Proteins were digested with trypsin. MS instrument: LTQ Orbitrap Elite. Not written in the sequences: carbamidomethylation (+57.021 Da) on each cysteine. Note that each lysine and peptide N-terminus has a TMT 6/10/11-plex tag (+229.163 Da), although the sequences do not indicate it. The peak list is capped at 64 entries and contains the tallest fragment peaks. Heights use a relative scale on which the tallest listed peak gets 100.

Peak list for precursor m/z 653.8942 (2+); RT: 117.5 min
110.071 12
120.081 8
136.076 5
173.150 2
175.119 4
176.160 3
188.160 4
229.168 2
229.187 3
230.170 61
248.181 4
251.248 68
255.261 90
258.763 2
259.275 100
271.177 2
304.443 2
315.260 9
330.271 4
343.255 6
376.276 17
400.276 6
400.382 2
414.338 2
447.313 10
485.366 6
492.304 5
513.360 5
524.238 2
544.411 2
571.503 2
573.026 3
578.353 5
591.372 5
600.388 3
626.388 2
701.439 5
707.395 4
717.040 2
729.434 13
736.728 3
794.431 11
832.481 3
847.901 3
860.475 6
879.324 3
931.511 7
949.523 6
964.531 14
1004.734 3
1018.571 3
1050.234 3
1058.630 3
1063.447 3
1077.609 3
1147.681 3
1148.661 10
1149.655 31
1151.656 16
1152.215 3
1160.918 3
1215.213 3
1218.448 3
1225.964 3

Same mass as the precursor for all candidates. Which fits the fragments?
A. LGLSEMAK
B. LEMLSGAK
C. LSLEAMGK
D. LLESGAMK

A, peptide LGLSEMAK. Matched b and y ions per candidate: 13 for A, 7 for B, 4 for C and 6 for D.

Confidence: confident, 99%
Peaks accounted for:
- 230.170: tag ion
- 315.260: a1
- 343.255: b1
- 376.276: y1
- 400.276: b2
- 447.313: y2
- 485.366: a3
- 513.360: b3
- 578.353: y3
- 600.388: b4
- 701.439: a5
- 707.395: y4
- 729.434: b5
- 794.431: y5
- 832.481: a6
- 860.475: b6
- 931.511: b7
- 964.531: y7